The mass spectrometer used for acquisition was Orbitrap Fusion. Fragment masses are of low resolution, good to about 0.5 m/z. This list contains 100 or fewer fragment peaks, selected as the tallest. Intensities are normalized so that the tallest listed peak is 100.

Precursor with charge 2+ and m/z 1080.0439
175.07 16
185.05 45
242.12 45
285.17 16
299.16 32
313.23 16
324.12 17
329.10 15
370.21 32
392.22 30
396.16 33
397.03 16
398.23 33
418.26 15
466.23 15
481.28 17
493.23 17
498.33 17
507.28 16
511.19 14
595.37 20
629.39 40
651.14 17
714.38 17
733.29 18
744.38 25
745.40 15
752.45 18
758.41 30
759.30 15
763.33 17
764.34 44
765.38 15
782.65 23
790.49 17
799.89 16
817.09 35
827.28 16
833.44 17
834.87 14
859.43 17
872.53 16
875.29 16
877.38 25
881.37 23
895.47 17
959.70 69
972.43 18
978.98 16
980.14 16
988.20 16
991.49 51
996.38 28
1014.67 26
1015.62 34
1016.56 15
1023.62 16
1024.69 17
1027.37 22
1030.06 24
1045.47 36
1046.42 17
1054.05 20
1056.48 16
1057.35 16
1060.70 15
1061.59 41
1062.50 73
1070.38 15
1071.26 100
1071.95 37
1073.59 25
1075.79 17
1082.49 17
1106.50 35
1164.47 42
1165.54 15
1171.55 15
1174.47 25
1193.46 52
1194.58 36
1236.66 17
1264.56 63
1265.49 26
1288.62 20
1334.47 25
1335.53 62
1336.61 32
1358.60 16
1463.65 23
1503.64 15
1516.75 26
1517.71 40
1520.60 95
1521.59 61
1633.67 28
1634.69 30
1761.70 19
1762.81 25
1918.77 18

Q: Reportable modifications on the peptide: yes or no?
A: Yes, this peptide has a heavy SILAC label on K21 and a heavy SILAC label on R22.

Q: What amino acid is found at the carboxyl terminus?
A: It is arginine (R).

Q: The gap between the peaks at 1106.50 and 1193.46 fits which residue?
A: Here the gap is 86.96, a match for serine (S) with its residue mass of 87.03.

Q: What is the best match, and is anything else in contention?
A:
1) LQGVGALGQAASDNSGPEDAK[Label:13C(6)15N(2)]R[Label:13C(6)15N(4)] - 99%

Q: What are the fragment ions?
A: 185.05 is y_1; 242.12 is b_2; 299.16 is b_3; 370.21 is a_4; 392.22 is y_3; 398.23 is b_4; 498.33 is a_6; 507.28 is y_4; 733.29 is y_6; 790.49 is y_7; 859.43 is y_8-18; 877.38 is y_8; 881.37 is y_18^2; 895.47 is b_10; 959.70 is y_20^2; 988.20 is b_21^2; 991.49 is y_9; 1023.62 is y_21^2; 1071.26 is parent-18^2; 1106.50 is y_10; 1193.46 is y_11; 1194.58 is y_11 13C; 1264.56 is y_12; 1265.49 is y_12 13C; 1335.53 is y_13; 1336.61 is y_13 13C; 1463.65 is y_14; 1503.64 is y_15-17; 1520.60 is y_15; 1521.59 is y_15 13C; 1633.67 is y_16; 1634.69 is y_16 13C; 1761.70 is y_18; 1762.81 is y_18 13C

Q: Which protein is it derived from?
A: BOS complex subunit NOMO2 (NOMO2, Q5JPE7), residues 1191 to 1212 (shared; other genes: 1).

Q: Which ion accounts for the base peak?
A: m/z 1071.26, ion parent-18^2, the whole peptide after loss of water.

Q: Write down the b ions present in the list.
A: b2, b3, b4, b10 and b21.